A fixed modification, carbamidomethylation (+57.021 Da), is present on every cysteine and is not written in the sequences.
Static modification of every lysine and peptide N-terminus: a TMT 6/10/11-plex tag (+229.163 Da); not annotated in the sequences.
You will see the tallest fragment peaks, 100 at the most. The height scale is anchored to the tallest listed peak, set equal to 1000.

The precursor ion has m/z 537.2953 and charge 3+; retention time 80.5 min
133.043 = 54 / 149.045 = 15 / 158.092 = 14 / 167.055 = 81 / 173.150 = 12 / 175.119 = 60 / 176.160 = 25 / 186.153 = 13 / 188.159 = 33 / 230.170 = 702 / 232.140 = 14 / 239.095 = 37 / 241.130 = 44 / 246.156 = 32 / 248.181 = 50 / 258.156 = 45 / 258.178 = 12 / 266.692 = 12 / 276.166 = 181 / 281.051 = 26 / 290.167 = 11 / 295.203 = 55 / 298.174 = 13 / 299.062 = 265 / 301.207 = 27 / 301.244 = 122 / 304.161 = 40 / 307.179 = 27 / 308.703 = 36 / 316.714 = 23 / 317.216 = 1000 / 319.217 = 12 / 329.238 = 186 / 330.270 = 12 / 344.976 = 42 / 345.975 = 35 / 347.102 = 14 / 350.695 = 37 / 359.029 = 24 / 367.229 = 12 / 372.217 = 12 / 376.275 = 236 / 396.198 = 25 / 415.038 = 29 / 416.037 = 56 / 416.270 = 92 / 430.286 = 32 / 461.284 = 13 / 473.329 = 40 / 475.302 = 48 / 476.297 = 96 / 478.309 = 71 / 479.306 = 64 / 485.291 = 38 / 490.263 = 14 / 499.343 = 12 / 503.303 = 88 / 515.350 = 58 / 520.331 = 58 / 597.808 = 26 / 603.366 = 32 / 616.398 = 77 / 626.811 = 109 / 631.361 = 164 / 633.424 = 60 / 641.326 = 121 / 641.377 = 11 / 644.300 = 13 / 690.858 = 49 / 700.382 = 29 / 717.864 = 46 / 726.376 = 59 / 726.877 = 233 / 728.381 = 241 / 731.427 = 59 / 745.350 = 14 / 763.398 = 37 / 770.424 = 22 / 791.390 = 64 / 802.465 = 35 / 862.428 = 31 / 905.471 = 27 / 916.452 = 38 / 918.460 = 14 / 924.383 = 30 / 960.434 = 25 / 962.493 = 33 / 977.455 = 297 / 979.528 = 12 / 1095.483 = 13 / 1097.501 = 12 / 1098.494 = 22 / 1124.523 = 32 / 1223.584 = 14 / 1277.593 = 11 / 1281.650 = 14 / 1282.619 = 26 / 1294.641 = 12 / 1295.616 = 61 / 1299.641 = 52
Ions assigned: y1+ +K 376.275 | y2++ +R 266.692 | y3+ +T 633.424 | y3++ 317.216 | y6+ +CAD 979.528 | y6++ 490.263 | y8++ +SQ 597.808 | y9+ +S 1281.650 | y9++ 641.326 | b1+ +V 329.238 | b2+ +S 416.270 | b3+ +S 503.303 | b4+ +Q 631.361 | b5+ +C 791.390 | b6+ +A 862.428 | b7+ +D 977.455 | y2-NH3+ 515.350 | y2-NH3++ 258.178 | y3-NH3+ 616.398 | y3-NH3++ 308.703 | y4-NH3+ 731.427 | y5-NH3+ 802.465 | y6-NH3+ 962.493 | b3-H2O+ 485.291 | b7-NH3+ 960.434 | a1+ 301.244 | a3+ 475.302 | a4+ 603.366 | a5+ 763.398 | int TR 258.156 | int CAD 347.102 | immonium C(cam) 133.043 | tag ion 230.170
Leading candidate: VSSQCADTRK
Estimated confidence: near certain
Molecular formula: C60[13C]8H118N18[15N]2O22S
Theoretical neutral mass: 1608.8659 Da
Precursor mass error: -1.2 ppm
Intensity explained: 56%
Cleavages seen: 9 of 9
Protein match: von Willebrand factor (VWF, P04275)
Protein positions: 1027-1036
Taxon: Homo sapiens
Observed mass: 1608.864 Da
Stretches of unproven order: none

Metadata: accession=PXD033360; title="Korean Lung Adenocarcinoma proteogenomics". Sample source (organism): Homo sapiens. Experimental condition: material: lung tissue; clinical group: never-smoker lung adenocarcinoma without EGFR or ALK alteration; extract: tryptic peptides, high-pH reversed-phase fraction, global proteome; fraction: 18. The protease used was trypsin. Instrument used: Q Exactive. Fragmentation used: HCD.